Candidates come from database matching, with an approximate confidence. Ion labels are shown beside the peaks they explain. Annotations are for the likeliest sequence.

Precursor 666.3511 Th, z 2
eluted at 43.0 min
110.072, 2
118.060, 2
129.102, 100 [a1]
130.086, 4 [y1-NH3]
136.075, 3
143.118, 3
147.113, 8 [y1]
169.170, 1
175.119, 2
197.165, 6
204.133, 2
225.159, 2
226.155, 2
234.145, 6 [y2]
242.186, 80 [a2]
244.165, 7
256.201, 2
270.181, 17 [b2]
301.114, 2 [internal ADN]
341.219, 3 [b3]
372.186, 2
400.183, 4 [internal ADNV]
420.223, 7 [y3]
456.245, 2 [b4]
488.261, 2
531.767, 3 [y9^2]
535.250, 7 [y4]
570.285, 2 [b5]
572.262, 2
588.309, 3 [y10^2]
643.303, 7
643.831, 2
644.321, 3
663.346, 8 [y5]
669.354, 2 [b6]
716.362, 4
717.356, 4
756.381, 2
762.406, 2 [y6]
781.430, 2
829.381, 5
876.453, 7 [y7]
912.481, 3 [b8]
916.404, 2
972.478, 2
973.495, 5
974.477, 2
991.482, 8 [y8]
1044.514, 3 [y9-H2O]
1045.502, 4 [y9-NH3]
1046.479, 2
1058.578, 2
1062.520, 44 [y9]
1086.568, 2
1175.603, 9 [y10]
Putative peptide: [Carbamidomethyl]-VIADNVKDWSK
Estimated probability: 80%
Lower-ranked matches: something unlisted 20%

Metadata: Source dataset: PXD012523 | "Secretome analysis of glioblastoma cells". Sample origin: Homo sapiens. The study asks which proteins glioblastoma cells secrete under hypoxia in a PERK-dependent way. Conditioned serum-free media from LN308 cells were collected after 72 h under hypoxia or normoxia, with or without the PERK inhibitor GSK2606414, and analysed by label-free shotgun proteomics. Sample details: strain: LN308 glioblastoma cell line; material: conditioned medium (secretome); medium: serum-free DMEM; extract: ethanol-precipitated proteins, tryptic digest. Protein cleavage by trypsin. Mass spectrometer Q Exactive, fragmentation HCD.